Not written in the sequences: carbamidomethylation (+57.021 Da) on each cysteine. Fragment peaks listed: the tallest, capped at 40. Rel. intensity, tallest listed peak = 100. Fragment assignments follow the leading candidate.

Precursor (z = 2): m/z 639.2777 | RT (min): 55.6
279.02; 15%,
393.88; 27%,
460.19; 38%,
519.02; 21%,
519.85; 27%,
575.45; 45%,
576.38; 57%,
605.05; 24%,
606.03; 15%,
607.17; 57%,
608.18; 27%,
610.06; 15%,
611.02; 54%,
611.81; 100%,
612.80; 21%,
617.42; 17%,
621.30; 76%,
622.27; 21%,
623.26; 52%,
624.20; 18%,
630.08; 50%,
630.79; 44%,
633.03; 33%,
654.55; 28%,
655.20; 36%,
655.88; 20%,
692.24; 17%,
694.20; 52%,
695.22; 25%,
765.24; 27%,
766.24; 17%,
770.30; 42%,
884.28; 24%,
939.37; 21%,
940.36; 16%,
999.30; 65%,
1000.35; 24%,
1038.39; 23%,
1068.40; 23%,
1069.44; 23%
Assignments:
* 279.02 = b2
* 460.19 = y4
* 623.26 = y5
* 624.20 = y5 isotope
* 630.08 = parent-H2O++
* 655.20 = b5
* 770.30 = y6
* 884.28 = y7
* 999.30 = y8
* 1000.35 = y8 isotope
Putative peptide: YDDNFM[+31.9898]SVVR
How sure: 0.90
Could also be: -
Error: +1.1 ppm | Intensity explained: 27% | From protein: D-galactose/methyl-galactoside binding periplasmic protein MglB (mglB, P0AEE5) | Protein positions: 35-44 | Precursor neutral mass: 1276.541 Da | Order not fixed by the main ion series: Y1-D2, S7-R10

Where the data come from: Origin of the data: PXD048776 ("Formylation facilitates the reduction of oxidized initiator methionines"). Sampled organism(s): Escherichia coli. Experimental condition: method: C18 nanoLC, Orbitrap Fusion Lumos, positive mode, DDA CID. Enzymatic digestion was performed using trypsin. Ion dissociation was performed by CID. Fragment masses are of low resolution, good to about 0.5 m/z.